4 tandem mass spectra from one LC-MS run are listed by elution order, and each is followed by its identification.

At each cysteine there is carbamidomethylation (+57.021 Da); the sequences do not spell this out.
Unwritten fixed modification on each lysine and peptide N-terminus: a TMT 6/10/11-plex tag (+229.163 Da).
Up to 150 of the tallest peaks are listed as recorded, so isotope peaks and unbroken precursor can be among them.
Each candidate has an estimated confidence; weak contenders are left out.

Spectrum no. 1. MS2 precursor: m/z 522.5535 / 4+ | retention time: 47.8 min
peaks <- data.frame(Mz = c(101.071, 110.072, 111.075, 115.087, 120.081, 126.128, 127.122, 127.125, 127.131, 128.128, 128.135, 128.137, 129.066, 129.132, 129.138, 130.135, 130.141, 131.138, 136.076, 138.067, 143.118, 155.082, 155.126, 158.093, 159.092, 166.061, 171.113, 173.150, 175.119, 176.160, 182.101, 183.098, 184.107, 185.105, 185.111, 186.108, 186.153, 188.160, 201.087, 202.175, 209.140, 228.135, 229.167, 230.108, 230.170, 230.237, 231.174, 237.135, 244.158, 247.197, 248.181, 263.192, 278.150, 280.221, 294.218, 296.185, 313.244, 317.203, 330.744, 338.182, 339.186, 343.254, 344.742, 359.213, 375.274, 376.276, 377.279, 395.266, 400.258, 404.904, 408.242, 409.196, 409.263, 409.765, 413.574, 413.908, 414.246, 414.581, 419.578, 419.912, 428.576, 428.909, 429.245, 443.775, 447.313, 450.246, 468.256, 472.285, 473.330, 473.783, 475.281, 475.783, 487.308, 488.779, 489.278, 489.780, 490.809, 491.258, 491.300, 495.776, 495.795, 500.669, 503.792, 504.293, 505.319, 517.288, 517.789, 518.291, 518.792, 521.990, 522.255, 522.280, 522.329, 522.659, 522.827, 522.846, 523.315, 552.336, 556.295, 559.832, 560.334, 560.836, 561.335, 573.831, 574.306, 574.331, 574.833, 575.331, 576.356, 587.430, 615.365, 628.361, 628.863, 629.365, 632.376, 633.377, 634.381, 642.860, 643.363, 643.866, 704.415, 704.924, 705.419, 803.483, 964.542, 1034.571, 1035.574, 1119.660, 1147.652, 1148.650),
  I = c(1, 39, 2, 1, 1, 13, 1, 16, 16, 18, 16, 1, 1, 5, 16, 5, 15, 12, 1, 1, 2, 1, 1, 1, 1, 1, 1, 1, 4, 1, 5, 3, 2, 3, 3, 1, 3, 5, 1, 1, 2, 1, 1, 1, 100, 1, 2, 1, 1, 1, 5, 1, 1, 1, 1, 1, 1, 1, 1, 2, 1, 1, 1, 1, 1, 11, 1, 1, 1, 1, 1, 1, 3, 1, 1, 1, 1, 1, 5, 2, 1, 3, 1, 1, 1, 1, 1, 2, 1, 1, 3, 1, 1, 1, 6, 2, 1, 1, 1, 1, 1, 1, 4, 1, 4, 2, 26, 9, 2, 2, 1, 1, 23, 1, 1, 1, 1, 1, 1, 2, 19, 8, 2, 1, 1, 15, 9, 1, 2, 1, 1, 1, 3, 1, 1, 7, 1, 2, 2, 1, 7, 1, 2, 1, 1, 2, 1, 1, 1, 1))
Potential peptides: {"KTECGIHVAGAEK": 0.99}
Chemical formula: C82[13C]12H158N21[15N]3O26S | Mass error: +1.7 ppm | Intensity explained: 72% | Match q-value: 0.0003 | Order not shown by the fragments: none
Labelled peaks: 101.071 is AG-CO internal, 110.072 is H immonium, 111.075 is H immonium isotope, 126.128 is reporter, 127.122 is reporter, 127.125 is reporter, 127.131 is reporter, 128.128 is reporter, 128.135 is reporter, 128.137 is reporter, 129.066 is AG internal, 129.132 is reporter, 129.138 is reporter, 130.135 is reporter, 130.141 is reporter, 131.138 is reporter, 143.118 is GI-CO internal, 171.113 is GI internal, 201.087 is AE internal, 209.140 is HV-CO internal, 228.135 is VAG internal, 230.170 is intact tag, 231.174 is intact tag isotope, 237.135 is HV internal, 244.158 is y2-H2O++, 294.218 is b1++, 344.742 is b2++, 376.276 is y1+, 377.279 is y1+ isotope, 400.258 is b3-H2O++, 409.263 is b3++, 409.765 is b3++ isotope, 428.909 is b7+++, 429.245 is b7+++ isotope, 487.308 is y2-H2O+, 489.278 is b4++, 489.780 is b4++ isotope, 505.319 is y2+, 517.789 is b5++, 518.291 is b5++ isotope, 518.792 is b5++ 2nd isotope, 574.331 is b6++, 574.833 is b6++ isotope, 575.331 is b6++ 2nd isotope, 576.356 is y3+, 587.430 is b1+, 615.365 is y4-H2O+, 633.377 is y4+, 634.381 is y4+ isotope, 642.860 is b7++, 643.363 is b7++ isotope, 643.866 is b7++ 2nd isotope, 704.415 is y5+, 705.419 is y5+ isotope, 803.483 is y6+, 1034.571 is b5+, 1035.574 is b5+ isotope, 1119.660 is a6+, 1147.652 is b6+, 1148.650 is b6+ isotope

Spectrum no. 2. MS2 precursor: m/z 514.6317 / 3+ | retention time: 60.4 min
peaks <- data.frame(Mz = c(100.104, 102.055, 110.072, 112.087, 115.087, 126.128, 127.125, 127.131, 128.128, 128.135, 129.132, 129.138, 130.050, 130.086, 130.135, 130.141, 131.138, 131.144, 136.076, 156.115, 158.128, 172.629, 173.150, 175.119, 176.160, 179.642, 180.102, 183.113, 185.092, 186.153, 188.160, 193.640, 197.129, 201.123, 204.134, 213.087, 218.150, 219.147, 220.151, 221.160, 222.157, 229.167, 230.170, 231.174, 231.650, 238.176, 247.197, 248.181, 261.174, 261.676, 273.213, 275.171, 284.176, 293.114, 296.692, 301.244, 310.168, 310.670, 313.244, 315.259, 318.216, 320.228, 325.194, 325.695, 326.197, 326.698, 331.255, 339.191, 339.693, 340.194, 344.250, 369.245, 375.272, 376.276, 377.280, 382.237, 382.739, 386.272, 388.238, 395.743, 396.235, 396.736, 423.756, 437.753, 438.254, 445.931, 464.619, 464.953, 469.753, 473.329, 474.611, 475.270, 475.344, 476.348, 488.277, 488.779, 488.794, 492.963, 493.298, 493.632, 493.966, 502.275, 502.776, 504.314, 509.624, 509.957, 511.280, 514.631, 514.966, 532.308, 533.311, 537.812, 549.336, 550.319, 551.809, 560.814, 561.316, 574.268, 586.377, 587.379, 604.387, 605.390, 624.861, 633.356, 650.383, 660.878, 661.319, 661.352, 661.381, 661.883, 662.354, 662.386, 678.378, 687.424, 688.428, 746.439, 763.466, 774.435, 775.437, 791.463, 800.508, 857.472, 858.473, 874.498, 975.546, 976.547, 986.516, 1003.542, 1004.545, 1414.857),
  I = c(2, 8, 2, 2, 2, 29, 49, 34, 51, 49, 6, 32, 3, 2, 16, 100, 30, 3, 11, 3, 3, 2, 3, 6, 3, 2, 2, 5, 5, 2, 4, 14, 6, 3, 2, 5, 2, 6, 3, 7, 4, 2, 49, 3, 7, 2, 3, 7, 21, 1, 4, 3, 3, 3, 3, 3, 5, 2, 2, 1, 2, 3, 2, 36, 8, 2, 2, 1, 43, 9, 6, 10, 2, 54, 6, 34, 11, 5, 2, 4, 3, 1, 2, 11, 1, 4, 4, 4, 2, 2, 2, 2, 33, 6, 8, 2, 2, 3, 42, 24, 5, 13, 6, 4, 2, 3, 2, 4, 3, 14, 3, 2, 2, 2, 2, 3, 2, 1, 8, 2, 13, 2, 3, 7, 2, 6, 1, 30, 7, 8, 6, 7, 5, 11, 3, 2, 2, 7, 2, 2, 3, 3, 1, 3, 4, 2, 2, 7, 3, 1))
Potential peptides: {"RYEIM[Oxidation]EVK": 0.99}
Chemical formula: C63[13C]8H118N14[15N]2O19S | Mass error: +2.8 ppm | Intensity explained: 68% | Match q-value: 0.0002 | Order not shown by the fragments: none
Labelled peaks: 102.055 is E immonium, 112.087 is R-NH3 immonium, 126.128 is reporter, 127.125 is reporter, 127.131 is reporter, 128.128 is reporter, 128.135 is reporter, 129.132 is reporter, 129.138 is reporter, 130.135 is reporter, 130.141 is reporter, 131.138 is reporter, 131.144 is reporter, 136.076 is Y immonium, 193.640 is b1++, 230.170 is intact tag, 231.174 is intact tag isotope, 238.176 is y2++, 275.171 is b2++, 339.693 is b3++, 340.194 is b3++ isotope, 376.276 is y1+, 377.280 is y1+ isotope, 386.272 is b1+, 396.235 is b4++, 396.736 is b4++ isotope, 423.756 is y5-H2O++, 469.753 is b5++, 475.344 is y2+, 476.348 is y2+ isotope, 488.277 is y6-H2O++, 488.779 is y6-H2O++ isotope, 493.298 is p-CH4SO+++, 493.632 is p-CH4SO+++ isotope, 493.966 is p-CH4SO+++ 2nd isotope, 514.631 is p+++, 514.966 is p+++ isotope, 532.308 is b2-NH3+, 533.311 is b2-NH3+ isotope, 549.336 is b2+, 586.377 is y3-H2O+, 587.379 is y3-H2O+ isotope, 604.387 is y3+, 605.390 is y3+ isotope, 650.383 is a3+, 661.352 is b3-NH3+, 662.354 is b3-NH3+ isotope, 678.378 is b3+, 687.424 is y4-CH4SO+, 688.428 is y4-CH4SO+ isotope, 763.466 is a4+, 774.435 is b4-NH3+, 775.437 is b4-NH3+ isotope, 791.463 is b4+, 800.508 is y5-CH4SO+, 874.498 is b5-CH4SO+, 975.546 is y6-H2O+, 976.547 is y6-H2O+ isotope, 1003.542 is b6-CH4SO+, 1004.545 is b6-CH4SO+ isotope

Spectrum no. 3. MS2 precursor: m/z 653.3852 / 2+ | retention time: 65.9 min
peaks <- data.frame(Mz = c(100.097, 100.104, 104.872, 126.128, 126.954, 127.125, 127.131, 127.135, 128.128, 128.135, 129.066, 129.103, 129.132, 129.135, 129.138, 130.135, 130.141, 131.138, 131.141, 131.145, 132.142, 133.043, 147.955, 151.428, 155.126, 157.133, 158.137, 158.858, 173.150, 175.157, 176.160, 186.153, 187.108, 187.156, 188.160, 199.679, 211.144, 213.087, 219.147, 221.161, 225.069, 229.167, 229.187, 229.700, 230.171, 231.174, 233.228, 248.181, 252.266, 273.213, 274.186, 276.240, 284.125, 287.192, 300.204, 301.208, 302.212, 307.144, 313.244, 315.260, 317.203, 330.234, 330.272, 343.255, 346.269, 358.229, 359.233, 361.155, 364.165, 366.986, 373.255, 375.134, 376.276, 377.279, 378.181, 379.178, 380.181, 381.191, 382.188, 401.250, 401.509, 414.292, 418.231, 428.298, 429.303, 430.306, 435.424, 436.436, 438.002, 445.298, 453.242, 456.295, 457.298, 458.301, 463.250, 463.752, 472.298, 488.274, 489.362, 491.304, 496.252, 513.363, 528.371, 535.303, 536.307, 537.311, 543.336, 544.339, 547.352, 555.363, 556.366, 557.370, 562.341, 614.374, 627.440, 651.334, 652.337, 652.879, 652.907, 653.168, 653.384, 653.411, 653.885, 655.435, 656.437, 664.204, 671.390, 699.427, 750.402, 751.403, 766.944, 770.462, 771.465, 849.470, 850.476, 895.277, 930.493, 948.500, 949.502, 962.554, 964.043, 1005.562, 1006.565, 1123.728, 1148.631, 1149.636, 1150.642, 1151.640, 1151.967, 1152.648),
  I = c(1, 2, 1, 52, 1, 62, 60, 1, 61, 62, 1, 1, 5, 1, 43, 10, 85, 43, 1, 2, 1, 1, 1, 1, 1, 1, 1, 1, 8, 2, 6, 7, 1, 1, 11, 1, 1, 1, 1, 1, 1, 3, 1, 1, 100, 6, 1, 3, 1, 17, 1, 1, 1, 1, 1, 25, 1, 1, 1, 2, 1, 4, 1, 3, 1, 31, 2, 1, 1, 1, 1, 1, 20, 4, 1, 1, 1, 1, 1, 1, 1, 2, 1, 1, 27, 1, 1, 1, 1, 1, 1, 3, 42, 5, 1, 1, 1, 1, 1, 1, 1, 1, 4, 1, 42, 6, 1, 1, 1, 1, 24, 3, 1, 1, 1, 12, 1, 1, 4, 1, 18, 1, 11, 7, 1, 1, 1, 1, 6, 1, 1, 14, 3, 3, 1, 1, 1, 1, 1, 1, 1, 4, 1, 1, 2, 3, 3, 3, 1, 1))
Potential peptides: {"AGVVVDCK": 0.99}
Chemical formula: C51[13C]8H102N12[15N]2O16S | Mass error: +2.3 ppm | Intensity explained: 88% | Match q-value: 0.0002 | Order not shown by the fragments: none
Labelled peaks: 126.128 is reporter, 127.125 is reporter, 127.131 is reporter, 127.135 is reporter, 128.128 is reporter, 128.135 is reporter, 129.132 is reporter, 129.135 is reporter, 129.138 is reporter, 130.135 is reporter, 130.141 is reporter, 131.138 is reporter, 131.141 is reporter, 131.145 is reporter, 132.142 is reporter isotope, 133.043 is C(cam) immonium, 230.171 is intact tag, 231.174 is intact tag isotope, 273.213 is a1+, 301.208 is b1+, 302.212 is b1+ isotope, 330.234 is a2+, 358.229 is b2+, 359.233 is b2+ isotope, 375.134 is VDC internal, 376.276 is y1+, 377.279 is y1+ isotope, 429.303 is a3+, 430.306 is a3+ isotope, 457.298 is b3+, 458.301 is b3+ isotope, 528.371 is a4+, 536.307 is y2+, 537.311 is y2+ isotope, 556.366 is b4+, 557.370 is b4+ isotope, 627.440 is a5+, 651.334 is y3+, 652.337 is y3+ isotope, 653.384 is p++, 653.885 is p++ isotope, 655.435 is b5+, 656.437 is b5+ isotope, 750.402 is y4+, 751.403 is y4+ isotope, 770.462 is b6+, 771.465 is b6+ isotope, 849.470 is y5+, 850.476 is y5+ isotope, 930.493 is b7+, 1005.562 is y7+, 1006.565 is y7+ isotope

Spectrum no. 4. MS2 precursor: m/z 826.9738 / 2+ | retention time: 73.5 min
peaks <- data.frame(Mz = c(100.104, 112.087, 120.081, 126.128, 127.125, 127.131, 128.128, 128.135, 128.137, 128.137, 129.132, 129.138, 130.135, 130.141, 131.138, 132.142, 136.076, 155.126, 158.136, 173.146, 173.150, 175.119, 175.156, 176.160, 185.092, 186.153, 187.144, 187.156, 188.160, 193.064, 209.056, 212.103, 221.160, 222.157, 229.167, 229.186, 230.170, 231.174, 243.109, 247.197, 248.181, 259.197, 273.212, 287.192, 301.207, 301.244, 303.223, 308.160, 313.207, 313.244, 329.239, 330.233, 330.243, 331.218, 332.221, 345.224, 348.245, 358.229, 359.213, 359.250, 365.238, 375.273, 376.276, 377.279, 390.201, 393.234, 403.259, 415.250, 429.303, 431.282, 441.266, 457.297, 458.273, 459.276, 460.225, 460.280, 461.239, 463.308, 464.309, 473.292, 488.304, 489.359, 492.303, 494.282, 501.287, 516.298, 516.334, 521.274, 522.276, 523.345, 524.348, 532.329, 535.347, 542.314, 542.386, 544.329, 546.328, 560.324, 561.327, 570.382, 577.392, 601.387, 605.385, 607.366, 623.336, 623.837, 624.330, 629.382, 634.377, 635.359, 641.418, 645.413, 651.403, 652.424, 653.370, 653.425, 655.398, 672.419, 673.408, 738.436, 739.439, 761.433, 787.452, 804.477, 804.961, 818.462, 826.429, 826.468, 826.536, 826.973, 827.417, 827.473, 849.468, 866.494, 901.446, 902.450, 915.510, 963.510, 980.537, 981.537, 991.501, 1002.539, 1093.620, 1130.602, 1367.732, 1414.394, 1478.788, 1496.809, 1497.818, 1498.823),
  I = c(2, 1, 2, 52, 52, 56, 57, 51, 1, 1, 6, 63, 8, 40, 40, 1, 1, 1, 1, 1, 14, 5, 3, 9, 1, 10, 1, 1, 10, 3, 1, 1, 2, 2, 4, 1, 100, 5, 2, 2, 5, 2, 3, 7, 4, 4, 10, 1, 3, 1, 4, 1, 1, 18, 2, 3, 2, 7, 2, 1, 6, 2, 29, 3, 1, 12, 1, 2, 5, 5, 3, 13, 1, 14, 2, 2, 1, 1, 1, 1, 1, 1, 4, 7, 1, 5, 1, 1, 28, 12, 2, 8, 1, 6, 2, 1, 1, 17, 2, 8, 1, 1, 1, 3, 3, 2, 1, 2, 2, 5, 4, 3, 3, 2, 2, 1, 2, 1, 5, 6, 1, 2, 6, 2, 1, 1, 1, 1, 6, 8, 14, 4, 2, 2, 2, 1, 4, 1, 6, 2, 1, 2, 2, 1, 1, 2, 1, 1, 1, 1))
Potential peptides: {"TQTINQSQFK": 0.99}
Chemical formula: C67[13C]8H123N17[15N]2O22 | Mass error: +1.9 ppm | Intensity explained: 71% | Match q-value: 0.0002 | Order not shown by the fragments: none
Labelled peaks: 120.081 is F immonium, 126.128 is reporter, 127.125 is reporter, 127.131 is reporter, 128.128 is reporter, 128.135 is reporter, 128.137 is reporter, 128.137 is reporter, 129.132 is reporter, 129.138 is reporter, 130.135 is reporter, 130.141 is reporter, 131.138 is reporter, 132.142 is reporter isotope, 230.170 is intact tag, 231.174 is intact tag isotope, 303.223 is a1+, 331.218 is b1+, 332.221 is b1+ isotope, 359.250 is y1-NH3+, 376.276 is y1+, 377.279 is y1+ isotope, 431.282 is a2+, 441.266 is b2-H2O+, 459.276 is b2+, 460.280 is b2+ isotope, 523.345 is y2+, 524.348 is y2+ isotope, 532.329 is a3+, 542.314 is b3-H2O+, 560.324 is b3+, 561.327 is b3+ isotope, 634.377 is y3-NH3+, 645.413 is a4+, 651.403 is y3+, 655.398 is b4-H2O+, 673.408 is b4+, 738.436 is y4+, 739.439 is y4+ isotope, 787.452 is b5+, 818.462 is p-NH3++, 826.973 is p++, 827.473 is p++ isotope, 849.468 is y5-NH3+, 866.494 is y5+, 915.510 is b6+, 963.510 is y6-NH3+, 980.537 is y6+, 981.537 is y6+ isotope, 1002.539 is b7+, 1093.620 is y7+, 1130.602 is b8+

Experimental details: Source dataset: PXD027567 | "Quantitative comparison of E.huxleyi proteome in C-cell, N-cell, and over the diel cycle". The sample was taken from Emiliania huxleyi. Quantitative TMT proteomics of whole-cell Emiliania huxleyi proteome over a 24 hour light/dark cycle, and comparing calcifying C-cells with non-calcifying N-cells. The design samples time points across the diel cycle. Cleavage enzyme: trypsin. The instrument was Q Exactive HF, and the fragmentation method was HCD.